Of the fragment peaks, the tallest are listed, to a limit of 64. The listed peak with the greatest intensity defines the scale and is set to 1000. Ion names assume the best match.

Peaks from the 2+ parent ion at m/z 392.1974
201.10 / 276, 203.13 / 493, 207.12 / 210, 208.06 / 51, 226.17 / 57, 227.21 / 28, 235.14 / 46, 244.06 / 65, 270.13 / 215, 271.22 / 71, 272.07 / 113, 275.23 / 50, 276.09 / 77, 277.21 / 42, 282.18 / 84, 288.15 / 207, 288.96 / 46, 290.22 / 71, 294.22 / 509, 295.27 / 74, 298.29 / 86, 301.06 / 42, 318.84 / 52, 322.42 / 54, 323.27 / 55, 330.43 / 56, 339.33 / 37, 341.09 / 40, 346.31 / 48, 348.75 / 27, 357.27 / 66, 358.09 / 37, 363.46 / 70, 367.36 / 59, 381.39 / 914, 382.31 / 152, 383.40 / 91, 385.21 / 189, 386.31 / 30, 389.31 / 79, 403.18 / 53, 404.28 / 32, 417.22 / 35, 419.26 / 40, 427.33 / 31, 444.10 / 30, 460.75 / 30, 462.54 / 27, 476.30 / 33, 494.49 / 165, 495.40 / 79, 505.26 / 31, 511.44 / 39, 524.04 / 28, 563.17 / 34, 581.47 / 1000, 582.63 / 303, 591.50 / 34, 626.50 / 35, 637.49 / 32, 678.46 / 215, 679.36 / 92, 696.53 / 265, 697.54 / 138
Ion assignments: 294.22 y2, 381.39 y3, 494.49 y4, 581.47 y5, 696.53 y6, 203.13 b2, 290.22 b3, 403.18 b4, 637.49 b6, 678.46 y6-H2O, 272.07 b3-H2O, 385.21 b4-H2O, 382.31 y3 isotope, 386.31 b4-H2O isotope, 582.63 y5 isotope, 679.36 y6-H2O isotope, 697.54 y6 isotope
Possible sequences:
1) SDSLSFK	0.99
Mass error: -1.0 ppm
Matched intensity: 61%
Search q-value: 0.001
Observed mass: 782.380 Da

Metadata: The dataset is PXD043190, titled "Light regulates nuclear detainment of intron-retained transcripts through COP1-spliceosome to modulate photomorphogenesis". The origin of the sample is Arabidopsis thaliana. Sample details: genotype: DCS4 overexpression (Flag tag); treatment: immunoprecipitation bait DCS4 (Flag tag). Enzyme: trypsin. How were the spectra acquired? On Orbitrap Fusion, using HCD. Fragment masses are of low resolution, good to about 0.5 m/z.